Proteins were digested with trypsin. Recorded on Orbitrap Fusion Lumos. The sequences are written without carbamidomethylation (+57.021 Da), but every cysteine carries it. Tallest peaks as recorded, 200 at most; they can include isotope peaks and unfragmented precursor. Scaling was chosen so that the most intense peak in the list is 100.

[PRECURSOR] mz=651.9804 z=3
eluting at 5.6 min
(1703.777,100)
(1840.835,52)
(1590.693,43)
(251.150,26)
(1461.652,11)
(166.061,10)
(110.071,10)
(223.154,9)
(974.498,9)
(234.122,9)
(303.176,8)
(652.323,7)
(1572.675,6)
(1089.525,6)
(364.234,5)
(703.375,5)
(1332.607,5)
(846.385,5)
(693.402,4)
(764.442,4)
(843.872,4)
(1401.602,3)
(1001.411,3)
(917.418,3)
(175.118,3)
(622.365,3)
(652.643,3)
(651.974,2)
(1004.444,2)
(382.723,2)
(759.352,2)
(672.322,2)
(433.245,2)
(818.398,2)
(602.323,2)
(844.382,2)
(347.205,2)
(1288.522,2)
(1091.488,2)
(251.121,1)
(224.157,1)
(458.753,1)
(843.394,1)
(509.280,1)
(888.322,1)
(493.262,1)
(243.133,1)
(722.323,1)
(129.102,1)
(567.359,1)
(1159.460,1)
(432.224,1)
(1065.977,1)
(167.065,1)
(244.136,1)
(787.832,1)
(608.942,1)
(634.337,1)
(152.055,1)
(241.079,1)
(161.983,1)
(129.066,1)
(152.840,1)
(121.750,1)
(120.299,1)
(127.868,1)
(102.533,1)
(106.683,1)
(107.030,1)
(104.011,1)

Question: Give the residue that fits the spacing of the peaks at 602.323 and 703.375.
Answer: The observed gap, 101.052, agrees with the residue mass of threonine (T), 101.048.

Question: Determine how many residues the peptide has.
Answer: A total of 16 residues.

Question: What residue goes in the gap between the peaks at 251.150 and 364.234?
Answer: Difference 113.084, in line with leucine or isoleucine (L/I) (residue mass 113.084).

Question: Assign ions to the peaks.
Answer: 175.118 -> y1 +R; 303.176 -> y2 +Q; 602.323 -> y5 +GLE; 703.375 -> y6 +T; 818.398 -> y7 +D; 974.498 -> y8 +R; 1089.525 -> y9 +D; 1332.607 -> y11 +NE; 1461.652 -> y12 +E; 1590.693 -> y13 +E; 1703.777 -> y14 +I; 1840.835 -> y15 +H; 251.150 -> b2 +IH; 364.234 -> b3 +I; 722.323 -> y12-18^2; 1572.675 -> y13-18; 843.394 -> y14-18^2; 843.872 -> y14-17^2; 223.154 -> a2; 651.974 -> prec^3; 243.133 -> internal IE; 110.071 -> immonium H; 224.157 -> a2+i

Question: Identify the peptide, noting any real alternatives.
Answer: IHIEENEDRDTGLEQR
Chance of being right: 0.99
Other possibilities: none found